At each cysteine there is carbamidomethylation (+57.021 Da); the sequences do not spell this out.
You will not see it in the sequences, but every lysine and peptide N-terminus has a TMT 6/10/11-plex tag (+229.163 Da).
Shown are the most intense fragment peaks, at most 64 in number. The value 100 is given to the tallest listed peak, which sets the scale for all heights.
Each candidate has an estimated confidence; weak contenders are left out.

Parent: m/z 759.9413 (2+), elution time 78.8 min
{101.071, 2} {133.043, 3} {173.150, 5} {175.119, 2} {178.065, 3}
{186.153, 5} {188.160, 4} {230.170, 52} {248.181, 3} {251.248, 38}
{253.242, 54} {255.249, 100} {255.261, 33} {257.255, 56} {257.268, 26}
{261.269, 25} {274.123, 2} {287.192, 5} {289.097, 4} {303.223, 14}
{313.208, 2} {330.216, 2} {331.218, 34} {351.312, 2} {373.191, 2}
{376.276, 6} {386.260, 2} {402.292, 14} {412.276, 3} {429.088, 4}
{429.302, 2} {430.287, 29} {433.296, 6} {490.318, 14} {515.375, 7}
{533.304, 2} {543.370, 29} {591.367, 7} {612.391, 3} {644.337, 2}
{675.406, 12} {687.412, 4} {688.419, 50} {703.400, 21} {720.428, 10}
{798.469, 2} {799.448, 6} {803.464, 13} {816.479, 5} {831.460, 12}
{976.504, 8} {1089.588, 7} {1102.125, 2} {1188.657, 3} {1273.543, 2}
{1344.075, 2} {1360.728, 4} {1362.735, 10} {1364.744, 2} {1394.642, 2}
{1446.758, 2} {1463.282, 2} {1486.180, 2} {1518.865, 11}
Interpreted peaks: 376.276: y1+ +K; 433.296: y2+ +G; 490.318: y3+ +G; 591.367: y4+ +T; 688.419: y5+ +P; 816.479: y6+ +Q; 976.504: y7+ +C; 1089.588: y8+ +L; 1188.657: y9+ +V; 331.218: b1+ +T; 430.287: b2+ +V; 543.370: b3+ +L; 703.400: b4+ +C; 831.460: b5+ +Q; 798.469: y6-H2O+; 799.448: y6-NH3+; 412.276: b2-H2O+; 303.223: a1+; 402.292: a2+; 515.375: a3+; 675.406: a4+; 803.464: a5+; 1518.865: parent+; 373.191: internal-VLC; 101.071: imm Q; 133.043: imm C(cam); 230.170: whole tag
Likeliest peptide: TVLCQPTGGK [0.99]
Modifications: only the fixed ones
Precursor error: +2.6 ppm
Matched intensity: 46%
Backbone bonds with an ion: 9 of 9
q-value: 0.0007
Measured neutral mass: 1517.868 Da
Specificity: one end was not made by the enzyme
Residues the ladder does not order: none

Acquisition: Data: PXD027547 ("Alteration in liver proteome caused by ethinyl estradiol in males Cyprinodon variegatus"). The biological source of the sample is Cyprinodon variegatus. The sample: run type: fraction series; material: liver; sex: male; TMT mix: 5 ethinyl estradiol 100 ng/L pools and 5 solvent control (DMSO) pools; time: 7 days exposure. The enzyme used for digestion was trypsin. The peptides were measured on LTQ Orbitrap Elite.